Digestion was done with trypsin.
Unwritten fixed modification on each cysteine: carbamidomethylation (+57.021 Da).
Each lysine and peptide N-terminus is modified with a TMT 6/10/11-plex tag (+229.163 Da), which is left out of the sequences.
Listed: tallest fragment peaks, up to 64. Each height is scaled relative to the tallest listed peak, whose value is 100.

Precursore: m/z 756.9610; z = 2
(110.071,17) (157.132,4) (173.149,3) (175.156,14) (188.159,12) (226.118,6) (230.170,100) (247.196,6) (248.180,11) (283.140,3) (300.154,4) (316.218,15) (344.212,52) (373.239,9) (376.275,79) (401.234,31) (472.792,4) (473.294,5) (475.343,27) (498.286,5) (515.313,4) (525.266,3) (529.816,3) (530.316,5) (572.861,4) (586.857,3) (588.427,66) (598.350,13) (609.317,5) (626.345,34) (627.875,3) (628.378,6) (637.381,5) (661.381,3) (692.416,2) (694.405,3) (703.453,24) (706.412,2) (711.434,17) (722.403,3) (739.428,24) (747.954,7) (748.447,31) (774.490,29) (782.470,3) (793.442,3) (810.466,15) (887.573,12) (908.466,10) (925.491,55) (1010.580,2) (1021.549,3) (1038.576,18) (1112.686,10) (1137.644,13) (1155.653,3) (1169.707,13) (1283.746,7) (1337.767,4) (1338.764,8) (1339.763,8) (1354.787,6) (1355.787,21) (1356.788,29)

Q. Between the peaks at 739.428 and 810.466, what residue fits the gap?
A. Difference 71.038, in line with alanine (A) (residue mass 71.037).

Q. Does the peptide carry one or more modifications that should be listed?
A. Modifications to report: none.

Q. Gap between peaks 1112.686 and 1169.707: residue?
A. A difference of 57.021 is observed; it matches glycine (G), residue mass 57.021.

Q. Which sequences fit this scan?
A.
1) NGPQLADLVK (high, 99%)

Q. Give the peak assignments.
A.
- 230.170: whole tag
- 376.275: y1+
- 588.427: y3+
- 925.491: b7+
- 344.212: b1+
- 626.345: b4+
- 401.234: b2+
- 748.447: parent-NH3++
- 774.490: y5+
- 475.343: y2+
- 739.428: b5+
- 703.453: y4+
- 1038.576: b8+
- 711.434: a5+
- 316.218: a1+
- 810.466: b6+
- 1137.644: b9+
- 598.350: a4+
- 1169.707: y9+
- 887.573: y6+
- 908.466: b7-NH3+
- 1112.686: y8+
- 373.239: a2+
- 747.954: parent-H2O++
- 226.118: internal PQ
- 609.317: b4-NH3+
- 498.286: b3+
- 300.154: internal LAD
- 283.140: internal GPQ
- 793.442: b6-NH3+
- 722.403: b5-NH3+
- 782.470: a6+
- 1021.549: b8-NH3+
- 525.266: internal PQLAD
- 1010.580: a8+

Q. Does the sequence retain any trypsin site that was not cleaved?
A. None present.

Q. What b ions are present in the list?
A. b1, b2, b3, b4, b5, b6, b7, b8 and b9.